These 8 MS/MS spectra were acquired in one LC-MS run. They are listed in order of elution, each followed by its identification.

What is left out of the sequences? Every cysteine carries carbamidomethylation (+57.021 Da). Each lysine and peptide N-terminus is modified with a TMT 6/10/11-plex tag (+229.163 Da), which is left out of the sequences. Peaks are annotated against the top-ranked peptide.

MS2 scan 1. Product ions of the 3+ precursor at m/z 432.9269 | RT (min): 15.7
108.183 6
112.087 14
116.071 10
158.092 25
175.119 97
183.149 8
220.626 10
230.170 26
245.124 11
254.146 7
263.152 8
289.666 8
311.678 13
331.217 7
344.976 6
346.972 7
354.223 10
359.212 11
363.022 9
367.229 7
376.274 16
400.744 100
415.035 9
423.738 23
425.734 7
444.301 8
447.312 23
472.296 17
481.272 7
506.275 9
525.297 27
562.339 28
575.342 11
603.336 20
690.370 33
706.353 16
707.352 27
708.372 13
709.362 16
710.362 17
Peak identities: 376.274: y1 +K; 447.312: y2 +A; 562.339: y3 +D; 367.229: b1 +H; 525.297: b3 +TG; 263.152: b3(2+); 311.678: b4(2+) +P; 425.734: b6(2+) +LD; 254.146: b3-H2O(2+); 359.212: b5-H2O(2+); 230.170: tag ion
Peptide call: HTGPLDAK
Match confidence: 99%
Other possibilities: none in contention

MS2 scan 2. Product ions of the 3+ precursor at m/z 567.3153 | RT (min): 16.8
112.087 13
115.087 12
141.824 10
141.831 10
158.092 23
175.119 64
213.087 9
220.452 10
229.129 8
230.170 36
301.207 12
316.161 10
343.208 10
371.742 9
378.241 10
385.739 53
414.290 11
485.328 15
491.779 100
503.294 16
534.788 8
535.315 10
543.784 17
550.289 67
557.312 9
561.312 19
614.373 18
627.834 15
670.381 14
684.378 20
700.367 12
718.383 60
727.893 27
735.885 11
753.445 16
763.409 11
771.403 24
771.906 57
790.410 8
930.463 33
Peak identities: 175.119: y1 +R; 503.294: y5; 718.383: y7 +SQ; 930.463: y9 +PD; 543.784: y10(2+) +R; 700.367: y13(2+) +IAE; 301.207: b1 +A; 414.290: b2 +I; 485.328: b3 +A; 614.373: b4 +E; 385.739: b5(2+) +R; 491.779: b7(2+) +PD; 627.834: b10(2+) +SQG; 684.378: b11(2+) +L; 727.893: b12(2+) +S; 763.409: b13(2+) +A; 158.092: y1-NH3; 229.129: y2-NH3; 316.161: y3-NH3; 753.445: b5-NH3; 561.312: prec-H2O(3+); 213.087: internal PD; 112.087: immonium R-NH3; 230.170: tag ion
Peptide call: AIAERPDSQGLSAR
Match confidence: 99%
Other possibilities: none in contention

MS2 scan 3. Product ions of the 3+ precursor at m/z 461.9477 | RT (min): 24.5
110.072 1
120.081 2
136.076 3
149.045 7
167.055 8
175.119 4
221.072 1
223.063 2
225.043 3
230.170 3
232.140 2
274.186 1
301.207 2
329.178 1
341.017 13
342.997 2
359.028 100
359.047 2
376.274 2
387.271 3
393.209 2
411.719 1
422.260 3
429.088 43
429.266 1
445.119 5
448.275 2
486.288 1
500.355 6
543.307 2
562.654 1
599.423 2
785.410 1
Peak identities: 175.119: y1 +R; 274.186: y2 +V; 387.271: y3 +I; 500.355: y4 +I; 599.423: y5 +V; 301.207: b1 +A; 429.266: b2 +Q; 486.288: b3 +G; 543.307: b4 +G; 785.410: b6 +NQ; 230.170: tag ion
Peptide call: AQGGNQVIIVR
Match confidence: 90%
Other possibilities: none in contention

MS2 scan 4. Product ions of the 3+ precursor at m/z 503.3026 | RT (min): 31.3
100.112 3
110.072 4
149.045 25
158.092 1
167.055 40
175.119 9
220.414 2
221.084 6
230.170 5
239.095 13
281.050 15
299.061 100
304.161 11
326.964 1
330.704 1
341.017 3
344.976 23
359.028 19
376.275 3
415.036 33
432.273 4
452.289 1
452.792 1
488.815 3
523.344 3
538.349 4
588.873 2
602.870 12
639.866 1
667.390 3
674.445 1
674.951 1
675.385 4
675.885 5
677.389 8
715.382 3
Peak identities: 175.119: y1 +R; 304.161: y2 +E; 432.273: b3(2+) +FKE; 488.815: b4(2+) +L; 538.349: b5(2+) +V; 602.870: b6(2+) +E; 667.390: b7(2+) +E; 158.092: y1-NH3; 230.170: tag ion
Peptide call: FKELVEER
Match confidence: 90%
Other possibilities: none in contention

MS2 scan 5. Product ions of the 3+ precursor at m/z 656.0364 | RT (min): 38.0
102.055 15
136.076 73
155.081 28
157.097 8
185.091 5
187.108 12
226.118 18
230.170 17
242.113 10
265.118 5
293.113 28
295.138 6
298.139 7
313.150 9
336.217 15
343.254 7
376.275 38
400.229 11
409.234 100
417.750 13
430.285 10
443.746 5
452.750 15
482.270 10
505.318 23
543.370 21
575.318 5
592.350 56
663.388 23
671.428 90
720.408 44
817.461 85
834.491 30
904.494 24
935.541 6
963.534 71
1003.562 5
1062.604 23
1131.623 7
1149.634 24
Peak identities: 376.275: y1 +K; 505.318: y2 +E; 592.350: y3 +S; 663.388: y4 +A; 720.408: y5 +G; 817.461: y6 +P; 409.234: y6(2+); 904.494: y7 +S; 452.750: y7(2+); 1003.562: y8 +V; 343.254: b1 +L; 430.285: b2 +S; 543.370: b3 +L; 671.428: b4 +Q; 834.491: b5 +Y; 963.534: b6 +E; 1062.604: b7 +V; 1149.634: b8 +S; 575.318: y3-NH3; 400.229: y6-H2O(2+); 443.746: y7-H2O(2+); 1131.623: b8-H2O; 935.541: a6; 155.081: internal PG; 157.097: internal SP-CO; 185.091: internal SP; 187.108: internal VS; 226.118: internal PGA; 242.113: internal SPG; 265.118: internal YE-CO; 293.113: internal YE; 313.150: internal SPGA; 102.055: immonium E; 136.076: immonium Y; 230.170: tag ion
Peptide call: LSLQYEVSPGASEK
Match confidence: 99%
Other possibilities: none in contention

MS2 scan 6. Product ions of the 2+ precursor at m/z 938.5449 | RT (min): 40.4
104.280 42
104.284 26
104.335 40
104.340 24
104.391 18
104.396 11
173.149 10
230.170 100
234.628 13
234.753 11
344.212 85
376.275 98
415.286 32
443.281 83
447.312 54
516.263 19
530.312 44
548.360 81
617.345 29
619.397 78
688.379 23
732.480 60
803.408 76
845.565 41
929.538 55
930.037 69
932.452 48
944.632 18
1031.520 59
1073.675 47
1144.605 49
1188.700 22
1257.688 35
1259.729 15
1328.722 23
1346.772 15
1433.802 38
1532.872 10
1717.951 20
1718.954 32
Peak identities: 376.275: y1 +K; 447.312: y2 +A; 548.360: y3 +T; 619.397: y4 +A; 732.480: y5 +L; 845.565: y6 +I; 944.632: y7 +V; 1073.675: y8 +E; 1188.700: y9 +D; 1259.729: y10 +A; 1346.772: y11 +S; 1433.802: y12 +S; 1532.872: y13 +V; 344.212: b1 +N; 443.281: b2 +V; 530.312: b3 +S; 617.345: b4 +S; 688.379: b5 +A; 803.408: b6 +D; 932.452: b7 +E; 1031.520: b8 +V; 1144.605: b9 +I; 1257.688: b10 +L; 1328.722: b11 +A; 415.286: a2; 929.538: prec-H2O(2+); 930.037: prec-NH3(2+); 230.170: tag ion
Peptide call: NVSSADEVILATAK
Match confidence: 99%
Other possibilities: none in contention

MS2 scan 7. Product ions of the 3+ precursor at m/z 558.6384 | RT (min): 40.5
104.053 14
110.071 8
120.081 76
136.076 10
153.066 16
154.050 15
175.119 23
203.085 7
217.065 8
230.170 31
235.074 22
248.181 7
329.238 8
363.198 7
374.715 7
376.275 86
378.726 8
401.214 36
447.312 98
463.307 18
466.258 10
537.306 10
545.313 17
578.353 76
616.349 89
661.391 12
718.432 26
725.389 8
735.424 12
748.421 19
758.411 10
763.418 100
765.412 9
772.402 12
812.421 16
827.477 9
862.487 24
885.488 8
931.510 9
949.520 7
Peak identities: 376.275: y1 +K; 447.312: y2 +A; 578.353: y3 +M; 725.389: y4 +M(ox); 363.198: y4(2+); 812.421: y5 +S; 329.238: b1 +V; 545.313: b3 +SE; 616.349: b4 +A; 763.418: b5 +F; 862.487: b6 +V; 949.520: b7 +S; 661.391: y4-CH4SO; 748.421: y5-CH4SO; 931.510: b7-H2O; 735.424: a5; 537.306: prec-CH4SO(3+); 203.085: internal MA; 217.065: internal SM(ox)-H2O; 235.074: internal SM(ox); 104.053: immonium M; 120.081: immonium F; 230.170: tag ion
Peptide call: VSEAFVSM(ox)MAK
Match confidence: 95%
Other possibilities: none in contention

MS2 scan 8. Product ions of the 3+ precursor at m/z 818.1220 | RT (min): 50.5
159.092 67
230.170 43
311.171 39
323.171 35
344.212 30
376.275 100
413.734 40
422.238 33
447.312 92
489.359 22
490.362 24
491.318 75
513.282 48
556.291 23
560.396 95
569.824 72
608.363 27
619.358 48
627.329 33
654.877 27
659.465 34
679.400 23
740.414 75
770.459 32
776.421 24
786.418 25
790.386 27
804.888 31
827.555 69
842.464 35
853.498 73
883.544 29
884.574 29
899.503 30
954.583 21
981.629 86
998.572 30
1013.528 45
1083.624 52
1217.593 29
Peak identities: 376.275: y1 +K; 447.312: y2 +A; 560.396: y3 +I; 659.465: y4 +V; 827.555: y6 +PA; 884.574: y7 +G; 981.629: y8 +P; 491.318: y8(2+); 344.212: b1 +N; 556.291: b3 +PD; 627.329: b4 +A; 740.414: b5 +I; 853.498: b6 +I; 1013.528: b7 +C; 323.171: internal PGPA; 422.238: internal PGPAV; 159.092: immonium W; 230.170: tag ion
Peptide call: NPDAIICWGTNPGPAVIAK
Match confidence: 99%
Other possibilities: none in contention

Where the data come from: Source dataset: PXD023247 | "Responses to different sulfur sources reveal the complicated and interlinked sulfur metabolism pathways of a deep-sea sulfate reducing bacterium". Sample source (organism): Oceanidesulfovibrio marinus. The digestion used trypsin. Spectra from Q Exactive Plus, fragmentation method HCD.